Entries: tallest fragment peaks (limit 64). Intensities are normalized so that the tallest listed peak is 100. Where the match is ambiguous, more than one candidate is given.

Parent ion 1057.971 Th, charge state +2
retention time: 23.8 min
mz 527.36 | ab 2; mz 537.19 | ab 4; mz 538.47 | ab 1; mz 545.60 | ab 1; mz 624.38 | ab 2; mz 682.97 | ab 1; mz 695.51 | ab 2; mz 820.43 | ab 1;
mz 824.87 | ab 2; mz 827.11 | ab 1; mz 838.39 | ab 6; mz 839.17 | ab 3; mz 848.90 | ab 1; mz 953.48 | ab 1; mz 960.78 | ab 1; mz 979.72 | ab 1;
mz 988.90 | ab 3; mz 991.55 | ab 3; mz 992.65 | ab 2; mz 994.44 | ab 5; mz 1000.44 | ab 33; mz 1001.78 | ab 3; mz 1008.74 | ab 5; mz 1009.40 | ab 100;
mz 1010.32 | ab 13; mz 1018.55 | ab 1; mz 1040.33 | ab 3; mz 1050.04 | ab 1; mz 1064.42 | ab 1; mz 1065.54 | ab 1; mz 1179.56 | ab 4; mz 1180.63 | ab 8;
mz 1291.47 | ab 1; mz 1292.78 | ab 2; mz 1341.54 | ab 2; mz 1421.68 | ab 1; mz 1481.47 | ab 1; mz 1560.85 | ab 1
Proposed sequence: (+229.16)-VSEHSS(+79.97)PEEEASPHQR
Chance of being right: 40%
Also possible: (+229.16)-VS(+79.97)EHSSPEEEASPHQR, probability 25%; (+229.16)-VSEHS(+79.97)SPEEEASPHQR, probability 25%
Same sequence; the site is what is uncertain.
Protein match: Protein phosphatase 1 regulatory subunit 1B (Ppp1r1b, Q60829) | Position in protein: 41-56 | Species: Mus musculus
Annotated peaks for the leading candidate:
537.19 → y_4+
624.38 → y_5+
695.51 → y_6+
1179.56 → y_10+
527.36 → b_3-H2O+
838.39 → b_6-H3PO4+
1009.40 → precursor-H3PO4++

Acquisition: The sample under study is from Mus musculus. The sample: material: striatum; treatment: L-DOPA; extract: phosphopeptide enrichment (Fe-NTA). Proteolytic enzyme: trypsin. The peptide ions were fragmented by CID; the mass spectrometer was Orbitrap Fusion. Expect fragment mass errors of up to 0.5 m/z.